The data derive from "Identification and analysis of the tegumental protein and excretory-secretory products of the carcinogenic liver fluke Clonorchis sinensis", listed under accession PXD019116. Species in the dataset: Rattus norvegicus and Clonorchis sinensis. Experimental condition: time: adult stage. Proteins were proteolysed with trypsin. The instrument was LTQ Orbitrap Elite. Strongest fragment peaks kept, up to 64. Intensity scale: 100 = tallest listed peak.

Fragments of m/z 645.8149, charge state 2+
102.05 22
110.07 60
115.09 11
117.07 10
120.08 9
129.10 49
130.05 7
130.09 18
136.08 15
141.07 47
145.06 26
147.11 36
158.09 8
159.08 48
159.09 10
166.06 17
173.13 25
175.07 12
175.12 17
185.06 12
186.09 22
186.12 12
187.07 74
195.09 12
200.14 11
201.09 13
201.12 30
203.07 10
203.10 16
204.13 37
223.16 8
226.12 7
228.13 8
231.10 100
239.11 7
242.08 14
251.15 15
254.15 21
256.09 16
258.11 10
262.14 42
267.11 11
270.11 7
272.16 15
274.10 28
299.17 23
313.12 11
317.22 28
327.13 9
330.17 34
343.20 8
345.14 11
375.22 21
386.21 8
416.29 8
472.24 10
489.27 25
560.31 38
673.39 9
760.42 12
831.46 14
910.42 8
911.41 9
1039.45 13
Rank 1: ADSGEASIANLDK (0.99)
Modifications: none
Chemical formula: C52H87N15O23
Bond coverage: 10 of 12
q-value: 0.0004
Protein: Succinate dehydrogenase flavoprotein subunit 1 SDH1 (CSKR_112810, A0A8T1MTS0)
Protein positions: 472-484
Taxon: Clonorchis sinensis
Residues the ladder does not order: A1-D2, G4-E5
Annotated peaks:
102.05 22 immonium E
110.07 60 ?
115.09 11 ?
117.07 10 ?
120.08 9 ?
129.10 49 y_1-H2O
130.05 7 ?
130.09 18 y_1-NH3
136.08 15 ?
141.07 47 ?
145.06 26 ?
147.11 36 y_1
158.09 8 ?
159.08 48 a_2
159.09 10 ?
166.06 17 ?
173.13 25 ?
175.07 12 ?
175.12 17 ?
185.06 12 ?
186.09 22 ?
186.12 12 ?
187.07 74 b_2
195.09 12 ?
200.14 11 ?
201.09 13 ?
201.12 30 ?
203.07 10 ?
203.10 16 ?
204.13 37 ?
223.16 8 ?
226.12 7 ?
228.13 8 ?
231.10 100 ?
239.11 7 ?
242.08 14 ?
251.15 15 ?
254.15 21 internal-ASI-H2O
256.09 16 b_3-H2O
258.11 10 internal-GEA
262.14 42 y_2
267.11 11 ?
270.11 7 ?
272.16 15 internal-ASI
274.10 28 b_3
299.17 23 internal-IAN
313.12 11 b_4-H2O
317.22 28 ?
327.13 9 ?
330.17 34 ?
343.20 8 internal-ASIA
345.14 11 internal-SGEA
375.22 21 y_3
386.21 8 ?
416.29 8 ?
472.24 10 y_4-NH3
489.27 25 y_4
560.31 38 y_5
673.39 9 y_6
760.42 12 y_7
831.46 14 y_8
910.42 8 ?
911.41 9 ?
1039.45 13 ?